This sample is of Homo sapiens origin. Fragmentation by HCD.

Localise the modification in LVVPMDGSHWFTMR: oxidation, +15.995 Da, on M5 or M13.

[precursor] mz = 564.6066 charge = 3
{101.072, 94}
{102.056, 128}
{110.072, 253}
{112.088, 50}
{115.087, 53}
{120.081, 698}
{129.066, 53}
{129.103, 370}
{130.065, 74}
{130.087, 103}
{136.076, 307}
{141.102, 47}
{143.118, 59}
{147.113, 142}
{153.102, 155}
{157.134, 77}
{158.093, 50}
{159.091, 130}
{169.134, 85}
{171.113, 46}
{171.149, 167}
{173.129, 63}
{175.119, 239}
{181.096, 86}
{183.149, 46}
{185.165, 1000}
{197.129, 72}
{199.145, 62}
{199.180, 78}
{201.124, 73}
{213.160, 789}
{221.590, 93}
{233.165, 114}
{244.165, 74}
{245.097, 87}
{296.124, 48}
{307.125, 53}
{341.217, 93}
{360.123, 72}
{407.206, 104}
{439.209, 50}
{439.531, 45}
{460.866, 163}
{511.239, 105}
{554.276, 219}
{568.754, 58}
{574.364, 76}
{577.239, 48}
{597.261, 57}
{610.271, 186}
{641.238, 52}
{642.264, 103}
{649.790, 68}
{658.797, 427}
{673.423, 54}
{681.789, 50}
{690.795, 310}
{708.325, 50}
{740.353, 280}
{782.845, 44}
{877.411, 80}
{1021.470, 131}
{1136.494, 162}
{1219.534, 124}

Localization to M5 is in line with y4 at 554.276, y5 at 740.353 and y9 at 1136.494; localization to M13 is not. The peptide is LVVPM[Oxidation]DGSHWFTMR, with the modification on M5.

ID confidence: 0.99
Peak assignments:
185.17,a2
213.16,b2
120.08,immonium F
658.80,y11-64(2+)
690.80,y11(2+)
740.35,y5
110.07,immonium H
175.12,y1
554.28,y4
610.27,y10-64(2+)
171.15,internal VV-28
460.87,y11(3+)
1136.49,y9
1021.47,y8
159.09,immonium W
1219.53,y10-64
511.24,y8(2+)
407.21,y3
642.26,y10(2+)
245.10,internal PM[Oxidation]
169.13,internal VP-28
877.41,y6
197.13,internal VP
360.12,internal PM[Oxidation]D
199.15,internal VV
568.75,y9(2+)
641.24,internal PM[Oxidation]DGSH
439.21,y6(2+)
158.09,y1-17
681.79,y11-18(2+)
112.09,immonium R-17